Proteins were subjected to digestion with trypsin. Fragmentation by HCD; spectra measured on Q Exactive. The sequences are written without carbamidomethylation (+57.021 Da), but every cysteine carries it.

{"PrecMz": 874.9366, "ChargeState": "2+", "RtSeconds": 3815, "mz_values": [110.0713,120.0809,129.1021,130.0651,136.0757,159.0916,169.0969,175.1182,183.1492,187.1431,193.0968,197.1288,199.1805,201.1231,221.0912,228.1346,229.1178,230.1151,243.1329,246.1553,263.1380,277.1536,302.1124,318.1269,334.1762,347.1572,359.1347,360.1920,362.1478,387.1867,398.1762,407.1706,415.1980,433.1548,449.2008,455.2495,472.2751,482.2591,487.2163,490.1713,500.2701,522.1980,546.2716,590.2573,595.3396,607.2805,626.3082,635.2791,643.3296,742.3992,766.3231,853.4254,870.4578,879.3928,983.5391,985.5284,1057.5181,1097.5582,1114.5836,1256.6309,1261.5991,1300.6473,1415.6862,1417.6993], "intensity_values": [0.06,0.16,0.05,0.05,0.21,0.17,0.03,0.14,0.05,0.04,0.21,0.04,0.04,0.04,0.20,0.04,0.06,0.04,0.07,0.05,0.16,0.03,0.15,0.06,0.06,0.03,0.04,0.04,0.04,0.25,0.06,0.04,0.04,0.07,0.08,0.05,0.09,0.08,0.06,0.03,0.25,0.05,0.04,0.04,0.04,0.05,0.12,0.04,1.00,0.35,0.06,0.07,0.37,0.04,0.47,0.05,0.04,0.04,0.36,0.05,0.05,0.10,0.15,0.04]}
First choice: GYIDWMLQVPWNAR (0.99)
Modifications: none
Formula: C82H117N21O20S
Observed mass: 1747.859 Da
Order taken from the database: G1-Y2
Annotation: 136.0757 imm(Y) | 159.0916 imm(W) | 175.1182 y1 | 193.0968 a2 | 197.1288 int VP | 201.1231 int ID-CO | 221.0912 b2 | 228.1346 int QV | 229.1178 int ID | 246.1553 y2 | 277.1536 int YI | 302.1124 int DW | 318.1269 int WM | 334.1762 b3 | 360.1920 y3 | 415.1980 int IDW | 433.1548 int DWM | 449.2008 b4 | 546.2716 y4 | 626.3082 y5-NH3 | 635.2791 b5 | 643.3296 y5 | 742.3992 y6 | 766.3231 b6 | 853.4254 y7-NH3 | 870.4578 y7 | 879.3928 b7 | 983.5391 y8 | 1097.5582 y9-NH3 | 1114.5836 y9 | 1300.6473 y10 | 1415.6862 y11